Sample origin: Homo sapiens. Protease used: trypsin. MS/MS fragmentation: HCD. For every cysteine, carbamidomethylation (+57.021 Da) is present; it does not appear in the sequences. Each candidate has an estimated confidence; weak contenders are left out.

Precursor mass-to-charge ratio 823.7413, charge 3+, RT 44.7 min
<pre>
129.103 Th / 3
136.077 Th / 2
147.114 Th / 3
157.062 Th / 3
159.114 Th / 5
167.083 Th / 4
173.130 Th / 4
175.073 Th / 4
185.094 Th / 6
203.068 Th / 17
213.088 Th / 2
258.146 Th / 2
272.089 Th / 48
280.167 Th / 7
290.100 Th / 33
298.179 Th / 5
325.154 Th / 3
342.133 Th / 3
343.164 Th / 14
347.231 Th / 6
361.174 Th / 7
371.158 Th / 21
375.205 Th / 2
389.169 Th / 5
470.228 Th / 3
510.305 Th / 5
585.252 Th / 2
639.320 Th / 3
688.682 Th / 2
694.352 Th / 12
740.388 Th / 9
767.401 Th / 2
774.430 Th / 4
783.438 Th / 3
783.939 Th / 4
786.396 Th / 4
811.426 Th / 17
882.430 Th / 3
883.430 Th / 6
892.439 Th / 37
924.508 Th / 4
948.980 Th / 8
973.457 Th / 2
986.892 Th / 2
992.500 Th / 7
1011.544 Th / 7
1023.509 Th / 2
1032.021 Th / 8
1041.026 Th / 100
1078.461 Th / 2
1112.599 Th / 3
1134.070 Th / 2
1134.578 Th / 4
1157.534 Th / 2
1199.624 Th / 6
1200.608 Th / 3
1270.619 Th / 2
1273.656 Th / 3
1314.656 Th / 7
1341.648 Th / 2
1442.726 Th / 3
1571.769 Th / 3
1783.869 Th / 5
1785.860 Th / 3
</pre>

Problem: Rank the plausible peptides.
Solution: SDSVPSLPDEKDSTSIATEYSLK
Confidence in the match: 99%

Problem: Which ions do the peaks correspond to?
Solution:
| m/z | ion |
|---|---|
| 1041.026 | y19^2 |
| 272.089 | b3-H2O |
| 892.439 | y16^2 |
| 290.100 | b3 |
| 371.158 | b4-H2O |
| 203.068 | b2 |
| 811.426 | y7 |
| 740.388 | y6 |
| 1032.021 | y19-H2O^2 |
| 948.980 | y17^2 |
| 992.500 | y18^2 |
| 361.174 | a4 |
| 1011.544 | y9 |
| 280.167 | PSL-H2O internal |
| 1314.656 | y12 |
| 185.094 | PS internal |
| 1199.624 | y11 |
| 347.231 | y3 |
| 883.430 | y16-H2O^2 |
| 298.179 | PSL internal |
| 389.169 | b4 |
| 1783.869 | y16 |
| 167.083 | PS-H2O internal |
| 924.508 | y8 |
| 175.073 | a2 |
| 786.396 | y14^2 |
| 1134.578 | y21^2 M+1 |
| 1112.599 | y10 |
| 470.228 | PDEK internal |
| 129.103 | y1-H2O |
| 147.114 | y1 |
| 342.133 | PDE internal |
| 1134.070 | y21^2 |
| 136.077 | imm Y |
| 585.252 | PDEKD internal |
| 258.146 | EK internal |
| 213.088 | PD internal |